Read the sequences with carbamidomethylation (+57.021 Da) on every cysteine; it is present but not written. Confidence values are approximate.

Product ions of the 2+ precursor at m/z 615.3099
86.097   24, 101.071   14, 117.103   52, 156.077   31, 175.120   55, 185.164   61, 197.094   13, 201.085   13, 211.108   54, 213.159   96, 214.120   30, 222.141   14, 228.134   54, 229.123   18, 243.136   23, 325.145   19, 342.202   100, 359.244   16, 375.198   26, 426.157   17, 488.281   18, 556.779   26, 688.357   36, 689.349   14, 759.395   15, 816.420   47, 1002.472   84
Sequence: VQGEGAAEEIAR [0.99]
PTMs: none
Calculated mass: 1228.6048 Da
Mass error: +0.4 ppm
Explained intensity: 47%
Taxon: Streptococcus pneumoniae
Observed mass: 1228.605 Da
Order not shown by the fragments: V1-Q2, G3-E4, A7-E8, I10-A11
Fragment annotation: 86.097 immonium L/I | 101.071 immonium Q | 175.120 y1 | 201.085 AE internal | 211.108 b2-NH3 | 228.134 b2 | 359.244 y3 | 488.281 y4 | 556.779 y11-H2O++ | 688.357 y6 | 759.395 y7 | 816.420 y8 | 1002.472 y10

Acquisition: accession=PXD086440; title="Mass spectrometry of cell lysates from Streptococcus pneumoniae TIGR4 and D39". Species in the dataset: Streptococcus pneumoniae TIGR4 and Streptococcus pneumoniae D39. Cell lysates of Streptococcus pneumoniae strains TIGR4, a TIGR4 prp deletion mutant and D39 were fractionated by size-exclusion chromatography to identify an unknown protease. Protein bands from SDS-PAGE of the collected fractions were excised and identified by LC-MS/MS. Conditions of this sample: strain: D39; genotype: wild type; material: cell lysate; extract: size-exclusion fractions 4-5, >10 kDa, SDS-PAGE band. For digestion, trypsin was used. These spectra were measured on Q Exactive HF.